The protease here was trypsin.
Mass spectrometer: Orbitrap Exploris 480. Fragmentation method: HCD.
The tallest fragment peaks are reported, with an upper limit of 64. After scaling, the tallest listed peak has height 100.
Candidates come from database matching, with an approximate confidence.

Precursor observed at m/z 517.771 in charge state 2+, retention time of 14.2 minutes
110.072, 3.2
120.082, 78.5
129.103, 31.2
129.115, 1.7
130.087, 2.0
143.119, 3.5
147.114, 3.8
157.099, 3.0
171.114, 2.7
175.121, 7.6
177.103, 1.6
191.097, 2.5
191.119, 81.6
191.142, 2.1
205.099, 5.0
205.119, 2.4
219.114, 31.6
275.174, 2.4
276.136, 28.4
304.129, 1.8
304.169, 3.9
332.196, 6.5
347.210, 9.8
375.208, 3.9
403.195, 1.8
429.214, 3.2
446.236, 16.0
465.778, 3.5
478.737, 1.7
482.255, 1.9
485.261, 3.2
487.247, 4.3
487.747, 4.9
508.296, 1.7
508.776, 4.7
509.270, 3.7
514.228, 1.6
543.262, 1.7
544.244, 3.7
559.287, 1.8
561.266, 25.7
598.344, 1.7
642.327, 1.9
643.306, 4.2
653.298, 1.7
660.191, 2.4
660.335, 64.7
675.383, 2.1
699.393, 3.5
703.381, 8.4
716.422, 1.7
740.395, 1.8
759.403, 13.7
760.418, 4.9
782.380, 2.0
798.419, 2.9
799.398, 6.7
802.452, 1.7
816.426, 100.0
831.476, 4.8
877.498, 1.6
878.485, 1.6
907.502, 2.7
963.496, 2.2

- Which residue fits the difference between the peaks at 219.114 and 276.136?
  A difference of 57.022 is observed; it matches glycine (G), residue mass 57.021.

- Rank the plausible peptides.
  #1 AFGVVDNGQK: 0.99

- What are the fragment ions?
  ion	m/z
immonium F	120.082
y1-H2O	129.103
y1-NH3	130.087
y1	147.114
GV internal	157.099
FG-CO internal	177.103
a2	191.119
FG internal	205.099
b2	219.114
y2	275.174
b3	276.136
FGV internal	304.169
y3	332.196
a4	347.210
b4	375.208
y4-NH3	429.214
y4	446.236
y9 2+	482.255
y5-H2O	543.262
y5-NH3	544.244
y5	561.266
y6-H2O	642.327
y6-NH3	643.306
y6	660.335
y7	759.403
y8-H2O	798.419
y8-NH3	799.398
y8	816.426
y9	963.496

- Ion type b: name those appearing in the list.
  b2, b3 and b4.

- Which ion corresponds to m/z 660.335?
  For m/z 660.335, the assignment is y6: the last 6 residues (VDNGQK), charge 1+.

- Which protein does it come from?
  DUF4198 domain-containing protein (C3Y92_10715, A0A4P6HQY7, Solidesulfovibrio carbinolicus), residues 68 to 77.

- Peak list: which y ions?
  y1, y2, y3, y4, y5, y6, y7, y8 and y9.